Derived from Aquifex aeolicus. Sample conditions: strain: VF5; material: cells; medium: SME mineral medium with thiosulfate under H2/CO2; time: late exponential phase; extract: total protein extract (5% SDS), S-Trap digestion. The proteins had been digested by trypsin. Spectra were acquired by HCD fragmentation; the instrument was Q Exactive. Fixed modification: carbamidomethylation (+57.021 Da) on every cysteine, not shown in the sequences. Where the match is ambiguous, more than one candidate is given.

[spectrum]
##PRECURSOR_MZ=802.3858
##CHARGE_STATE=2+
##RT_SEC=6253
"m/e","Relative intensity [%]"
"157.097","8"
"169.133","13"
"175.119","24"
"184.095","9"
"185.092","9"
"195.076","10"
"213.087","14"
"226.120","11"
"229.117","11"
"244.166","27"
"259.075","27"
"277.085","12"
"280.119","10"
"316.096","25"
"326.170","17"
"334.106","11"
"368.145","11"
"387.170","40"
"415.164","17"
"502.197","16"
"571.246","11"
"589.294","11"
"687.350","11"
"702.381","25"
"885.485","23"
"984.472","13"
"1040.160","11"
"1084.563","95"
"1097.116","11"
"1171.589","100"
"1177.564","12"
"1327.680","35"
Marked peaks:
157.10: internal GV
175.12: y1
185.09: internal SP
213.09: b2-CH4SO
229.12: internal VE
259.08: b2-H2O
277.09: b2
316.10: b3-H2O
334.11: b3
415.16: b4-H2O
502.20: b5-H2O
589.29: y5
702.38: y6
1084.56: y10
1171.59: y11
1327.68: y13
ID: EM[+15.9949]GVSPADVIVEEGR
ID confidence: 99%
Other candidates: n/a
PTMs: oxidation on M2 | Mass error: +0.7 ppm | Intensity explained: 65% | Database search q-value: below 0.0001 | Protein match: SoxAX cytochrome complex subunit A (aq_1807, O67673) | Protein positions: 33-47 | Organism: Aquifex aeolicus | Neutral mass: 1602.757 Da